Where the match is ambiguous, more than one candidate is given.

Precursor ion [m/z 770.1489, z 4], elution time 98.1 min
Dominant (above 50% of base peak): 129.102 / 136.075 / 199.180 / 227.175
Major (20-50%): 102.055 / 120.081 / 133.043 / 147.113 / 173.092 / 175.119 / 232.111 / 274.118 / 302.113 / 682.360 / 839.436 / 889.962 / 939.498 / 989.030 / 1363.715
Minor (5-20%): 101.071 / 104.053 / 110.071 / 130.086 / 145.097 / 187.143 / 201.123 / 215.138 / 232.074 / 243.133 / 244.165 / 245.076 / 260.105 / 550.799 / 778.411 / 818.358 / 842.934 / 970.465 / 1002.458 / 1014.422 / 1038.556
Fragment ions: y1 (147.113) | y2 (244.165) | y11 (1363.715) | y11++ (682.360) | y14++ (839.436) | y15++ (889.962) | y16++ (939.498) | y17++ (989.030) | y18++ (1038.556) | b2 (227.175) | b9 (1002.458) | y1-H2O (129.102) | y1-NH3 (130.086) | a2 (199.180) | int. VT (201.123) | int. IE-CO (215.138) | int. IE (243.133) | int. DE (245.076) | immonium Q (101.071) | immonium E (102.055) | immonium H (110.071) | immonium C(cam) (133.043)
First choice: LIEESSVDEVVVTNTVPHEVQKLQC[Carbamidomethyl]PK, fairly confident, 90%
Chemical formula: C133H221N35O46S
Calculated monoisotopic mass: 3076.5751 Da
Precursor mass error: -2.8 ppm
Explained intensity: 60%
Bonds covered: 9 of 26
Species: Homo sapiens
Measured neutral mass: 3076.566 Da
Order taken from the database: E3-E9, N14-V16, P17-C25

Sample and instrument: The biological source of the sample is Homo sapiens. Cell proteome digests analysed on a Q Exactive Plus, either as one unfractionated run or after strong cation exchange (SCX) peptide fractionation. The sample: method: strong cation exchange fractionation; extract: strong cation exchange peptide fraction; fraction: SCX fraction 5. Peptides were generated by digestion with trypsin. Peptide fragmentation: HCD.